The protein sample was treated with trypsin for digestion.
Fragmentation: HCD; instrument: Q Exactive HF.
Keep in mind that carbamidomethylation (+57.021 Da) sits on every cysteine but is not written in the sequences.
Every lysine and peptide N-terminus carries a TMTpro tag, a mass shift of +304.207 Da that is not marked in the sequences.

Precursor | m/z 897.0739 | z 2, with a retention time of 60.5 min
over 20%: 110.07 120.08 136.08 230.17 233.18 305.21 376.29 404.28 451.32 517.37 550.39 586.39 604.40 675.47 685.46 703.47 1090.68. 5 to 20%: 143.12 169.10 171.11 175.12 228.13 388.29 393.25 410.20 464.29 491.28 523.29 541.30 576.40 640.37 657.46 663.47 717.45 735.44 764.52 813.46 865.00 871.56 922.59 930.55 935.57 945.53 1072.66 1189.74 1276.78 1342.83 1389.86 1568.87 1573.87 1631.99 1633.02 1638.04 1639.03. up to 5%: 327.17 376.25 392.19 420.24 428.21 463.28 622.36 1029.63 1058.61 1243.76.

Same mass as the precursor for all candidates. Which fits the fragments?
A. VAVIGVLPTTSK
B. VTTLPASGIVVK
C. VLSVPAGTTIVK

C - VLSVPAGTTIVK. Matched b and y ions by option: 4 for A, 6 for B and 17 for C.

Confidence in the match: 99%
Peaks accounted for: 169.10 is int(PA), 305.21 is tag ion, 327.17 is int(PAGT), 376.29 is a1, 404.28 is b1, 428.21 is int(PAGTT), 451.32 is y1, 517.37 is b2, 541.30 is int(PAGTTI), 550.39 is y2, 576.40 is a3, 586.39 is b3-H2O, 604.40 is b3, 663.47 is y3, 675.47 is a4, 685.46 is b4-H2O, 703.47 is b4, 764.52 is y4, 871.56 is b6, 922.59 is y6, 1029.63 is b8, 1072.66 is y8-H2O, 1090.68 is y8, 1189.74 is y9, 1243.76 is b10, 1276.78 is y10, 1342.83 is b11, 1389.86 is y11